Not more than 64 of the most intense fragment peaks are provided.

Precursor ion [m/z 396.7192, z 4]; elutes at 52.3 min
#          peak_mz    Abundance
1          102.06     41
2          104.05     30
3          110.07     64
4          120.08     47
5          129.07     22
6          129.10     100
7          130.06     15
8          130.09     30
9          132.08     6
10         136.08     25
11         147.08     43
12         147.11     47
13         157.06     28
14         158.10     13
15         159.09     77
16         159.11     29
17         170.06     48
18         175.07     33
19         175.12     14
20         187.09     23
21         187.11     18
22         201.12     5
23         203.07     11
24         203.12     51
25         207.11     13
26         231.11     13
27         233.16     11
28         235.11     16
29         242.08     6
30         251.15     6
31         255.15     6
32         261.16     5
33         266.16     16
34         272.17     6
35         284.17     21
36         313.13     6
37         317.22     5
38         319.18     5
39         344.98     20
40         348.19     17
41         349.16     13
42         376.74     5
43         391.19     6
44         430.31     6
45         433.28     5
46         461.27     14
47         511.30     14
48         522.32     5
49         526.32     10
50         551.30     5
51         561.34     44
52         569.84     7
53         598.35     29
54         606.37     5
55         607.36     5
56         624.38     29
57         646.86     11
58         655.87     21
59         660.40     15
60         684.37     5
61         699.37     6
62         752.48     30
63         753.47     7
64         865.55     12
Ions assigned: immonium H = 110.07; y1-H2O+ = 129.10; y1-NH3+ = 130.09; y1+ = 147.11; immonium W = 159.09; a2+ = 159.11; b2+ = 187.11; y2-H2O+ = 266.16; y2+ = 284.17; y6++ = 376.74; y7++ = 433.28; y4+ = 511.30; y8++ = 526.32; y9++ = 569.84; y10++ = 598.35; y5-NH3+ = 607.36; y5+ = 624.38; y11-H2O++ = 646.86; y11++ = 655.87; y12++ = 699.37; y6+ = 752.48
Best candidate: VSSDGSWLKLNLHK
Reliability: near certain
Modifications: none
Elemental formula: C71H114N20O21
Monoisotopic mass: 1582.8467 Da
Precursor error: +0.6 ppm
Share of listed intensity explained: 44%
Species: Homo sapiens
Stretches of unproven order: V1-S2, N11-L12

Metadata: The sample under study is from Homo sapiens. The proteins were cleaved with trypsin. Fragmentation = HCD.